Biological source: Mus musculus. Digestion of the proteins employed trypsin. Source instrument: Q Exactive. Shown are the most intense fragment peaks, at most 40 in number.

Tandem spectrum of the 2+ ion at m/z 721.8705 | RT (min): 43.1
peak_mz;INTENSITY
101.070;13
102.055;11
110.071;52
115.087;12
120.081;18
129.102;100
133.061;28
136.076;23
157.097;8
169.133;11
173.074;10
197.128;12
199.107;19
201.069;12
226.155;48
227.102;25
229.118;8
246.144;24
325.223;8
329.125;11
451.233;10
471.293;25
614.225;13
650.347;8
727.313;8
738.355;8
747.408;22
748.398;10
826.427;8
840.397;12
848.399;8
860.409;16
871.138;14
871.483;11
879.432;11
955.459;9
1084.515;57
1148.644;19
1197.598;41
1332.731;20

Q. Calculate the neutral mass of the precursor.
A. 1441.726 Da; that is (m/z − 1.00728) times 2.

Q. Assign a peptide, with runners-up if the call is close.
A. GAKLTPEEEEILN (confident, 99%)

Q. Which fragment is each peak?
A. a2 (101.070); imm. E (102.055); y1 (133.061); y2-NH3 (229.118); y2 (246.144); b5 (471.293); int(PEEEE) (614.225); int(PEEEEI) (727.313); b8 (826.427); b10 (1084.515); b11 (1197.598)

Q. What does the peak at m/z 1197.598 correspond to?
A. m/z: 1197.598 | Ion: b11 | Description: the first 11 residues (GAKLTPEEEEI), charge 1+

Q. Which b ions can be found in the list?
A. b5, b8, b10 and b11.

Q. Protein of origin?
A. Small ribosomal subunit protein eS8 (Rps8, P62242), residues 126 to 138.

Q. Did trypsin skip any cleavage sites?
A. 1: after K3.